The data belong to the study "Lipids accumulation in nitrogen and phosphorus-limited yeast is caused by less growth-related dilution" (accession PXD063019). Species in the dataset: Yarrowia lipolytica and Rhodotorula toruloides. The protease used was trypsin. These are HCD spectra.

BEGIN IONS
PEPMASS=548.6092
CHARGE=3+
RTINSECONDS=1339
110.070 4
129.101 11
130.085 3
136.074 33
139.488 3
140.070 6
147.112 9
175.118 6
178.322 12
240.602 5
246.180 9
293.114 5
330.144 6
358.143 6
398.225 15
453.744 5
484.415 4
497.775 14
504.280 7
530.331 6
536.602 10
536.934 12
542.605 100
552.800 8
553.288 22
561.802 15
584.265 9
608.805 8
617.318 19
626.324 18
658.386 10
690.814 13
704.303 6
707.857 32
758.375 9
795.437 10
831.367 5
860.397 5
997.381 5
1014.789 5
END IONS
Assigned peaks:
m/z 147.11: y1+
m/z 246.18: y2+
m/z 530.33: y5+
m/z 658.39: y6+
m/z 795.44: y7+
m/z 398.23: y7++
m/z 497.78: y9++
m/z 561.80: y10++
m/z 626.32: y11++
m/z 707.86: y12++
m/z 758.38: y13++
m/z 129.10: y1-H2O+
m/z 130.09: y1-NH3+
m/z 453.74: y8-NH3++
m/z 553.29: y10-NH3++
m/z 617.32: y11-H2O++
m/z 831.37: b7-H2O+
m/z 584.27: b10-H2O++
m/z 690.81: b12-H2O++
m/z 542.61: prec-H2O+++
m/z 293.11: internal YE
m/z 110.07: immonium H
m/z 136.07: immonium Y
Rank 1: QTYEQAQHQAVNVK, probability 99%
Modified residues: none; Monoisotopic mass: 1642.8063 Da; Intensity explained: 77%; Bonds covered: 10 of 13; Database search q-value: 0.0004; Precursor neutral mass: 1642.806 Da; Cleavage: one end was not made by the enzyme